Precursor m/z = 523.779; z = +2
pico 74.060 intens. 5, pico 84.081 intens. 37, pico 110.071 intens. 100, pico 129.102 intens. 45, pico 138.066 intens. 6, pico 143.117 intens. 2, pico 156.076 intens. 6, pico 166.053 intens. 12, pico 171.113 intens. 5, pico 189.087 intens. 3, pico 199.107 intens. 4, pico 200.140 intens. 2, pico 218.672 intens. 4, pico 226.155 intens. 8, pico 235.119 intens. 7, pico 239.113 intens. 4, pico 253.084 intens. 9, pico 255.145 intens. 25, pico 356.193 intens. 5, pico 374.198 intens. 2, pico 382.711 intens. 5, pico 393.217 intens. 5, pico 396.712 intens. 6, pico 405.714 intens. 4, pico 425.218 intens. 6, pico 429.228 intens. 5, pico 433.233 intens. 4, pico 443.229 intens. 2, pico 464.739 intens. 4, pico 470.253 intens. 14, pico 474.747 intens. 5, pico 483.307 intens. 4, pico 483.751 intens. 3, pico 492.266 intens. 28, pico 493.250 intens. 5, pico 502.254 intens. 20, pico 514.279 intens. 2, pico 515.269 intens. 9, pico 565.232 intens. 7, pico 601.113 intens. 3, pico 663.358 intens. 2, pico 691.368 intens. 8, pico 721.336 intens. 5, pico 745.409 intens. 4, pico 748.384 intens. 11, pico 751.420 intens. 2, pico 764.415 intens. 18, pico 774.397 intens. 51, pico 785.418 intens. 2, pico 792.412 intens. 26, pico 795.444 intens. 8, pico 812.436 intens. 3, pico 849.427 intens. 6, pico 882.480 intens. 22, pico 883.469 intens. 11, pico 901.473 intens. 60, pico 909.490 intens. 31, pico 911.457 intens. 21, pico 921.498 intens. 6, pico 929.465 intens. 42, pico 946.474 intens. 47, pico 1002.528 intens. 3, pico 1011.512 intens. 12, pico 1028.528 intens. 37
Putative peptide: HPRATQTHV [very strong]
Modified residues: none
Formula: C44H71N17O13
Bonds covered: 5 of 8
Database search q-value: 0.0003
Protein: HEAT repeat-containing protein 5B (HEATR5B, Q9P2D3)
Organism: Homo sapiens
Precursor neutral mass: 1045.543 Da
Order taken from the database: R3-Q6
Peak assignments:
H immonium: 110.071
a8: 901.473
b7-H2O: 774.397
b8: 929.465
y8: 909.490
b7: 792.412
y2: 255.145
b8-H2O: 911.457
a7: 764.415
precursor-NH3^2: 515.269
b6: 691.368
b2: 235.119
b7^2: 396.712
y3: 356.193
T immonium: 74.060
y7: 812.436

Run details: The sample under study is from Homo sapiens. The study maps the MHC class I immunopeptidome of human melanoma to identify tumor antigens for immunotherapy. HLA class I-bound peptides were immunopurified and sequenced by LC-MS/MS, and the peptides were identified against sample-specific databases built from RNA-sequencing. The deposited runs come from several melanoma samples (cell lines or tumor tissues), each injected once or twice, with no treatment groups. The sample: extract: MHC class I immunoprecipitated peptides. Digestion enzyme: none used. Spectra were acquired on orbitrap.